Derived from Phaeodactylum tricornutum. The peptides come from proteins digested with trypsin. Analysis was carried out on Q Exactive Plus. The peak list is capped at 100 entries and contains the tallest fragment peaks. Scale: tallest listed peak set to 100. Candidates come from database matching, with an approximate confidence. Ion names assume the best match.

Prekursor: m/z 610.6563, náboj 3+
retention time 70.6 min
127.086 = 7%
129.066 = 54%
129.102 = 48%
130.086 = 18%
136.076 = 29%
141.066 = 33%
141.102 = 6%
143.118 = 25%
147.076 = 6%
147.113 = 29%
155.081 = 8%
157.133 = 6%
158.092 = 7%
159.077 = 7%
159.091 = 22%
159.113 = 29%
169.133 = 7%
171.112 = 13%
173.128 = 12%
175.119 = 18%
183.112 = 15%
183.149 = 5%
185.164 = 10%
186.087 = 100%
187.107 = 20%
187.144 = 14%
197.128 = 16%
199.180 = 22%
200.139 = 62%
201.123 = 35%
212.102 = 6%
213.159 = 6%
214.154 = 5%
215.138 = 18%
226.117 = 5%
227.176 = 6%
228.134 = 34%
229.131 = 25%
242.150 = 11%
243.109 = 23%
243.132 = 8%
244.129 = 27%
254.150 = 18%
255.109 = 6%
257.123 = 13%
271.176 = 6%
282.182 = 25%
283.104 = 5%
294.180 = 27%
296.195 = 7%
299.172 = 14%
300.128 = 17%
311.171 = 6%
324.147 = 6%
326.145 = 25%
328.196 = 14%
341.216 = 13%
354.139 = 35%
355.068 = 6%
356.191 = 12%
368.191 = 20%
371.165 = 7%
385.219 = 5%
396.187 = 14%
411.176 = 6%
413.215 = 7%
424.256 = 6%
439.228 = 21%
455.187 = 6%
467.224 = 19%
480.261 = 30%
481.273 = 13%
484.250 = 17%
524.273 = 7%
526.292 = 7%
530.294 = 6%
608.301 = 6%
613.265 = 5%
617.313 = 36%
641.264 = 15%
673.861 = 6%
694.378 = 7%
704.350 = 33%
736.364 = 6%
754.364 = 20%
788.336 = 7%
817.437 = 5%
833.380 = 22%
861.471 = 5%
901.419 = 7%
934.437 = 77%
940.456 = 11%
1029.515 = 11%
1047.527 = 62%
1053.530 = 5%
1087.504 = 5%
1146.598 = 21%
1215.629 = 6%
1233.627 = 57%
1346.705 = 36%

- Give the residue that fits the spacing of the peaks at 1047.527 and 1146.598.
  The residue matching the gap of 99.071 is valine (V), residue mass 99.068.

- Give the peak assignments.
  129.066 → b2
129.102 → y1-H2O
130.086 → y1-NH3
147.113 → y1
158.092 → a3
159.091 → imm(W)
159.113 → int(SV-CO)
173.128 → int(IS-CO)
183.112 → int(IS-H2O)
185.164 → int(VL-CO)
186.087 → b3
187.107 → int(SV)
187.144 → int(LT-CO)
197.128 → int(LT-H2O)
199.180 → int(II-CO)
200.139 → int(NI-CO)
201.123 → int(IS)
213.159 → int(VL)
215.138 → int(LT)
227.176 → int(II)
228.134 → int(NI)
229.131 → a4
243.109 → int(GAN)
257.123 → b4
294.180 → y2
299.172 → int(ANI)
300.128 → int(GGAN)
324.147 → int(HW)
341.216 → int(NII)
354.139 → b5-NH3
356.191 → int(GANI)
371.165 → b5
411.176 → int(SHW)
455.187 → int(TESH)
467.224 → b6-NH3
480.261 → y3
484.250 → b6
524.273 → y8(2+)
608.301 → y10-H2O(2+)
617.313 → y4
673.861 → y11(2+)
704.350 → y5
833.380 → y6
934.437 → y7
1029.515 → y8-H2O
1047.527 → y8
1146.598 → y9
1215.629 → y10-H2O
1233.627 → y10
1346.705 → y11

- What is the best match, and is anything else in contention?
  AGGANIISVLTESHWFK (0.99)